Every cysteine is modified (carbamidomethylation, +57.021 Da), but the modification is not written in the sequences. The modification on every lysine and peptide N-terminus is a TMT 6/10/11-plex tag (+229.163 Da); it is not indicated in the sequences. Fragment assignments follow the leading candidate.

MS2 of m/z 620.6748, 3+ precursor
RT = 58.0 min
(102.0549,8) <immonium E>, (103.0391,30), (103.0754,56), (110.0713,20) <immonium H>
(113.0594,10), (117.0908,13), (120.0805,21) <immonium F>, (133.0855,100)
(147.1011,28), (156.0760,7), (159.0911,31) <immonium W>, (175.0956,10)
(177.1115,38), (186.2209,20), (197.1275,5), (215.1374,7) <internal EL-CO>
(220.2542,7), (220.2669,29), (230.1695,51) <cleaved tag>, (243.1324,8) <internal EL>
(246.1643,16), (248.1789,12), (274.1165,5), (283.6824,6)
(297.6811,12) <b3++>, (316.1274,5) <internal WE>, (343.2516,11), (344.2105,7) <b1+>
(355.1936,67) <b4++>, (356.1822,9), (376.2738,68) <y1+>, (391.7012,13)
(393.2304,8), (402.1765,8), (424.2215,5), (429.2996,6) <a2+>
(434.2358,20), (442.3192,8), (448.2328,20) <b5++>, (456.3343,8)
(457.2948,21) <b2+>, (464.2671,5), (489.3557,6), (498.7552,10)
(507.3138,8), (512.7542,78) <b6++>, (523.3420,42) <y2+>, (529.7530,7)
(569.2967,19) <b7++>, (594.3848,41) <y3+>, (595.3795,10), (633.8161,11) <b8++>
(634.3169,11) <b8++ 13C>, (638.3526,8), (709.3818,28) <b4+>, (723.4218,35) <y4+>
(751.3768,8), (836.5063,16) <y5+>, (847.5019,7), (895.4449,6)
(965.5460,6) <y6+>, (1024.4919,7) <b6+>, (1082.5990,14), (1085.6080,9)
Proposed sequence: NIHDWELEAFK
Reliability: secure
Alternative assignments: none
Modifications: only the fixed ones
Molecular formula: C81[13C]8H132N18[15N]2O23
Theoretical neutral mass: 1858.9983 Da
Mass error: +2.3 ppm
Bond coverage: 10 of 10
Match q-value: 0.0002
Protein: Phosphoenolpyruvate synthase (DQK91_06945, A0A6P1ZK04)
Location: 906-916
Protein's organism: Oceanidesulfovibrio marinus
Neutral mass: 1859.003 Da

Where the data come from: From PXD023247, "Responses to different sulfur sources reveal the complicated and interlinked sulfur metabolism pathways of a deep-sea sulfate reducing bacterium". The sample under study is from Oceanidesulfovibrio marinus. Sample conditions: run type: fraction series; strain: CS1; material: cells. Protein cleavage by trypsin. Precursors were fragmented using HCD; instrument: Q Exactive Plus.